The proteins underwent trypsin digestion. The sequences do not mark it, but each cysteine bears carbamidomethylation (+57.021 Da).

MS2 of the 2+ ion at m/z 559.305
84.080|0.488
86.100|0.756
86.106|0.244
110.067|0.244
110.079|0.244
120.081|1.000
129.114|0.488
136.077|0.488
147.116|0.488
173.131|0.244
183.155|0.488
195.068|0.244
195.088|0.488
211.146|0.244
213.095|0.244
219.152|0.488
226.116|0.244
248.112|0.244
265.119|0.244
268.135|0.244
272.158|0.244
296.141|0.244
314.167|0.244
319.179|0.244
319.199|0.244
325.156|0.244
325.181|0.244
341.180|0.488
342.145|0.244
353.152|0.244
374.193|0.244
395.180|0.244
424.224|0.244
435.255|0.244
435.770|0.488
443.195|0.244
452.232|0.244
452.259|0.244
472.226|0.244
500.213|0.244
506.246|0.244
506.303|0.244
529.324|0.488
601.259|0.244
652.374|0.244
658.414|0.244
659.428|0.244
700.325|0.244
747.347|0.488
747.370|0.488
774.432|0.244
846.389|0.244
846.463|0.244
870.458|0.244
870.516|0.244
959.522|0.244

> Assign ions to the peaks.
imm F	120.081
imm L/I	86.100
imm K-17	84.080
y1	147.116
y7	747.370
b3	272.158
y7(2+)	374.193
y4	452.259
y8	846.463
b9	870.458
y9	959.522

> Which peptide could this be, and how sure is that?
1. ASIVSAHGFTK	confident, 99%

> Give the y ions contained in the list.
y1, y4, y7, y8 and y9.

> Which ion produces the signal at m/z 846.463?
The ion observed at m/z 846.463 is y8. It represents the last 8 residues (VSAHGFTK), charge 1+.

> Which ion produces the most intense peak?
For m/z 120.081, the assignment is imm F: the immonium ion of phenylalanine.

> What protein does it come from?
Ribonuclease 3 (rnc, P56118, Helicobacter pylori), residues 86 to 96.